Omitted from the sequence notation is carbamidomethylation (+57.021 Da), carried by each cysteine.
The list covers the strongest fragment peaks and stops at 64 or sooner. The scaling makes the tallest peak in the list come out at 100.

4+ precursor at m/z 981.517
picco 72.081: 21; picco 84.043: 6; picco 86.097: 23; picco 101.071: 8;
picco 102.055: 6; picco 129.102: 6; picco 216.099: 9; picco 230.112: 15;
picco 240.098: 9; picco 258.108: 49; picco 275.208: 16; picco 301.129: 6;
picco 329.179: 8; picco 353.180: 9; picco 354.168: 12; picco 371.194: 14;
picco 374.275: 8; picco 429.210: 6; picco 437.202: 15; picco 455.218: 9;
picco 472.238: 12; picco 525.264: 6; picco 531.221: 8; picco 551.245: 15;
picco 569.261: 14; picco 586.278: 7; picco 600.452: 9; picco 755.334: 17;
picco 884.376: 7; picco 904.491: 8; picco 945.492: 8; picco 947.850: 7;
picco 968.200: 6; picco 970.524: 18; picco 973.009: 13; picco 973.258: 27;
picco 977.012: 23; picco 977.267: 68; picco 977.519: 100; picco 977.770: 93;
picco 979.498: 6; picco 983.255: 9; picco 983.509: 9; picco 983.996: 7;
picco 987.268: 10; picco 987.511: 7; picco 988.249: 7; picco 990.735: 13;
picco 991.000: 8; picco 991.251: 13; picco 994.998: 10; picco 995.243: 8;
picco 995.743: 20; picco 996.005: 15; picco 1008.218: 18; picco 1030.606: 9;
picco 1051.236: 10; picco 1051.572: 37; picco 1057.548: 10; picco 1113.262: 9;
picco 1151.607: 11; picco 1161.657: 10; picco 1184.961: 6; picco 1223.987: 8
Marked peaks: 275.208 = y2 | 374.275 = y3 | 600.452 = y5 | 1030.606 = y9 | 1161.657 = y10 | 945.492 = y17^2 | 1057.548 = y19^2 | 970.524 = y27^3 | 1008.218 = y28^3 | 1051.236 = y29^3 | 1113.262 = y30^3 | 1184.961 = y32^3 | 258.108 = b2 | 371.194 = b3 | 472.238 = b4 | 586.278 = b5 | 129.102 = y1-18 | 240.098 = b2-18 | 353.180 = b3-18 | 354.168 = b3-17 | 455.218 = b4-17 | 569.261 = b5-17 | 755.334 = b6-17 | 884.376 = b7-17 | 101.071 = a1 | 230.112 = a2 | 977.012 = precursor-18^4 | 977.267 = precursor-17^4 | 216.099 = TN internal | 301.129 = NW internal | 429.210 = WEI internal | 531.221 = TNWE internal | 72.081 = immonium V | 84.043 = immonium E-18 | 86.097 = immonium L/I | 102.055 = immonium E | 977.519 = precursor-17^4 isotope | 977.770 = precursor-17^4 2nd isotope
Putative IDs:
1. QELTNWEIAQTVLVALHSSSPTQEVMEEATLIVKK, very likely, 90%
Modifications: none
Explained intensity: 69%
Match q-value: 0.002
Measured neutral mass: 3922.039 Da

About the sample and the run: For digestion, trypsin was used. The method of fragmentation was CID.